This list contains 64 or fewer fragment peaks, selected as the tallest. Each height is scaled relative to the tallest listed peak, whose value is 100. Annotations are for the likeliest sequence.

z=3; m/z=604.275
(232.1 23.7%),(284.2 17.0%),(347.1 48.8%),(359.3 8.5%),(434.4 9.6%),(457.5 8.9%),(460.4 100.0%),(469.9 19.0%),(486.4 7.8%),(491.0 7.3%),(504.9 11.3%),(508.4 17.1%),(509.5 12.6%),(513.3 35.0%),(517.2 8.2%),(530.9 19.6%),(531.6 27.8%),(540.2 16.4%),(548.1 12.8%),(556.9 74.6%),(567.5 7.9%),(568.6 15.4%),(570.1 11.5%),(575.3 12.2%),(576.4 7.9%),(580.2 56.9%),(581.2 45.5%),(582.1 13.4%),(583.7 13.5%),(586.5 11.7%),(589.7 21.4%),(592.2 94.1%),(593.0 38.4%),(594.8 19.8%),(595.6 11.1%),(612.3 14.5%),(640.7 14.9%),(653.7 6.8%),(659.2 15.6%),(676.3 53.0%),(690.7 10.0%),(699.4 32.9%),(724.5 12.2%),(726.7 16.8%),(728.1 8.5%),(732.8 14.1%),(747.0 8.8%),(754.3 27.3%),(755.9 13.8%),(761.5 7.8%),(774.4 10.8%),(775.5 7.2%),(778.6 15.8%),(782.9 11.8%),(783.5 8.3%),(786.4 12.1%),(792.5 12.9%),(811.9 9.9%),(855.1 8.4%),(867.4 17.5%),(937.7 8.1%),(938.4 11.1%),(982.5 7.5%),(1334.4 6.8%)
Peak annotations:
232.1	y2 +GR
347.1	y3 +N(+0.98)
460.4	y4 +L
778.6	y7 +GNF
938.4	y8 +C(+57.02)
469.9	y8^2+
513.3	y9^2+ +S
556.9	y10^2+ +S
755.9	y14^2+
699.4	b6
786.4	b7 +S
517.2	b9^2+ +SC(+57.02)
676.3	b12^2+ +GNF
732.8	b13^2+ +L
761.5	y7-17
284.2	b2-17
580.2	b5-18
508.4	b9-18^2+
Top hit: WNPSITSSC(+57.02)GNFLN(+0.98)GR, 99%
Molecular formula: C77H115N23O26S | Theoretical neutral mass: 1809.8104 Da | Cleavages seen: 8 of 15 | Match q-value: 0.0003 | Neutral mass: 1809.803 Da | Order taken from the database: W1-N2, P3-T6, G10-F12, G15-R16

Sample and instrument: Species sampled: Verticillium longisporum. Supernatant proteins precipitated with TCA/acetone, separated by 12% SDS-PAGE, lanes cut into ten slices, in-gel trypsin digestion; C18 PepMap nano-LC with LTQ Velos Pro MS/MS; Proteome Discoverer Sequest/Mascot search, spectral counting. Conditions of this sample: strain: Vl43; material: culture supernatant (exoproteome); medium: simulated xylem medium; time: 4 days in test medium after 4 days pre-culture. Enzyme: trypsin. Setup: LTQ Orbitrap Velos, CID. MS2 resolution: low (0.5 m/z tolerance).